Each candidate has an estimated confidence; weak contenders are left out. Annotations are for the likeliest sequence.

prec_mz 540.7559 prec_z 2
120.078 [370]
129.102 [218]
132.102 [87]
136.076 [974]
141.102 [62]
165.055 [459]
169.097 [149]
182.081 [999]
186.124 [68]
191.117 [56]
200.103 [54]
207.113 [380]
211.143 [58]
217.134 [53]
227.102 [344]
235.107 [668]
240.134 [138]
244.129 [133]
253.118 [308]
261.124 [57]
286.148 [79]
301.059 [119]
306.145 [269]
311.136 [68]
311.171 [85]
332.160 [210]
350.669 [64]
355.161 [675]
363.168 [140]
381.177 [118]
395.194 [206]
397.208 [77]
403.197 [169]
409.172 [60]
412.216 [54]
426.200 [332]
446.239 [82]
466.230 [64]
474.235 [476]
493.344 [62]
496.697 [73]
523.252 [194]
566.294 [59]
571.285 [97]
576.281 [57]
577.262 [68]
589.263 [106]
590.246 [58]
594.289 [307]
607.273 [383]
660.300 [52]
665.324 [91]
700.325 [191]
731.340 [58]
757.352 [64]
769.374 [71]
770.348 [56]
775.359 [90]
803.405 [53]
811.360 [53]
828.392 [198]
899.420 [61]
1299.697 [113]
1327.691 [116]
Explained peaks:
- y1, 182.08
- y2, 253.12
- y3, 381.18
- y5, 607.27
- y7, 775.36
- b2, 235.11
- b3, 306.15
- b4, 403.20
- b5, 474.24
- b6, 571.29
- b7, 700.33
- b8, 828.39
- b9, 899.42
- y3-H2O, 363.17
- y5-H2O, 589.26
- y5-NH3, 590.25
- y6-H2O, 660.30
- y7-H2O, 757.35
- b8-NH3, 811.36
- a2, 207.11
- a5, 446.24
- int. AP-CO, 141.10
- int. AP, 169.10
- int. QA, 200.10
- int. PE, 227.10
- int. AAP, 240.13
- int. AAPA, 311.17
- int. PEQ, 355.16
- int. PAPE, 395.19
- int. APEQ, 426.20
- int. PAPEQ, 523.25
- int. PAPEQA, 594.29
- imm Y, 136.08
Proposed peptide: YAAPAPEQAY [very strong]
Formula: C50H69N11O16; Calculated monoisotopic mass: 1079.4924 Da; Precursor mass error: +4.5 ppm; Intensity explained: 72%; From protein: Pleckstrin homology domain-containing family B member 2 (PLEKHB2, Q96CS7); Location: 135-144; Species: Homo sapiens; Order not fixed by the main ion series: Y1-A2

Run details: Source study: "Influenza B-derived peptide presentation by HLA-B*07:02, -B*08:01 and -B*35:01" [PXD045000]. Material from Homo sapiens was analysed. Sample conditions: strain: C1R.B*35:01; material: B-lymphoblastoid cells; genotype: transfected with HLA-B*35:01; treatment: uninfected; extract: HLA class I peptides immunopurified with W6/32 antibody; fraction: pool 9. No enzymatic digestion preceded the measurement of these peptides. Spectrometer: Q Exactive.